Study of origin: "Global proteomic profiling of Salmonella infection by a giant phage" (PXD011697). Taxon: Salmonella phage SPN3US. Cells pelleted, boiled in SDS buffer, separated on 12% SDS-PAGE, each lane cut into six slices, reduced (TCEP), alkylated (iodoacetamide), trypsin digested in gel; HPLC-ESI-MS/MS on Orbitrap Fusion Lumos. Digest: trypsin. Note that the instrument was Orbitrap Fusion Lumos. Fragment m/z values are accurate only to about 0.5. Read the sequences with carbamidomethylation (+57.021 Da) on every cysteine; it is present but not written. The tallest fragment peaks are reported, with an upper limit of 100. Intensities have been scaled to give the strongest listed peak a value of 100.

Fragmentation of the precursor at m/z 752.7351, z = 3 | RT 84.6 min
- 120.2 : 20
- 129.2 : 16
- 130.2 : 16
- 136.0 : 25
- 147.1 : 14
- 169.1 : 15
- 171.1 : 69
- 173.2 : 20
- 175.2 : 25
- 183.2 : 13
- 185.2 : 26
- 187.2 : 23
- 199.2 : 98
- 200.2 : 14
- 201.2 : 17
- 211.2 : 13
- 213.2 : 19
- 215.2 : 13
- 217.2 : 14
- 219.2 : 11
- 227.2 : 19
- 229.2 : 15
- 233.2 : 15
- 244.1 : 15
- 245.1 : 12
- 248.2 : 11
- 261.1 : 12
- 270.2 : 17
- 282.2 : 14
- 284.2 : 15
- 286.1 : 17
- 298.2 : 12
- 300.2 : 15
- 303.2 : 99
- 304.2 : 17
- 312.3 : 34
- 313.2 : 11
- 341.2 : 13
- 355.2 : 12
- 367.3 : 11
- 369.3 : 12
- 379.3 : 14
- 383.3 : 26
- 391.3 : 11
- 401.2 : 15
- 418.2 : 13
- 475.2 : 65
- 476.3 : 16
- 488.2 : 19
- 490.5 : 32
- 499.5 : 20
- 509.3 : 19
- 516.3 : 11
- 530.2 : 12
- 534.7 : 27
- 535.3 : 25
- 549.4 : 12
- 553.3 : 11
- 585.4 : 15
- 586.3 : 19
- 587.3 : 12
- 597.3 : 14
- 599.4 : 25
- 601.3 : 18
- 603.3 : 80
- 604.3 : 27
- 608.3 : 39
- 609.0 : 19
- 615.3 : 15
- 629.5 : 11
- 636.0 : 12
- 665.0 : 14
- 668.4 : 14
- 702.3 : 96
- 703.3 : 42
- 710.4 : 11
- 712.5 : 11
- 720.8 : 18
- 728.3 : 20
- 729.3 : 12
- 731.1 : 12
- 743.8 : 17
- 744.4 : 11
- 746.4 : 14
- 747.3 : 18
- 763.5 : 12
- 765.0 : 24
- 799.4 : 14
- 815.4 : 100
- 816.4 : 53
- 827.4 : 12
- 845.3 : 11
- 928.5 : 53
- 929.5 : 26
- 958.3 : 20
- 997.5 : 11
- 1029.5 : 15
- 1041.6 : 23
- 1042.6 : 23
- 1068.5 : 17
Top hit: VVIATDEPTAAM[Oxidation]LLLVQGDQR
Conf.: very high
Precursor error: +0.1 ppm | Backbone bonds with an ion: 14 of 20 | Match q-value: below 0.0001 | Taxon: Salmonella phage | Order not fixed by the main ion series: T5-E7, P8-A10, A11-M12
Peak identities: 175.2 [y1 +R], 303.2 [y2 +Q], 418.2 [y3 +D], 475.2 [y4 +G], 603.3 [y5 +Q], 702.3 [y6 +V], 815.4 [y7 +L], 928.5 [y8 +L], 1041.6 [y9 +L], 765.0 [y14(2+)], 1029.5 [y19(2+)], 199.2 [b2 +VV], 312.3 [b3 +I], 383.3 [b4 +A], 997.5 [b10], 499.5 [b10(2+)], 608.3 [b12(2+) +AM[Oxidation]], 665.0 [b13(2+) +L], 286.1 [y2-NH3], 401.2 [y3-NH3], 710.4 [b7-H2O], 490.5 [b10-H2O(2+)], 171.1 [a2], 599.4 [b6 or b12-H2O(2+)], 476.3 [y4 M+1], 604.3 [y5 M+1], 703.3 [y6 M+1], 816.4 [y7 M+1], 929.5 [y8 M+1]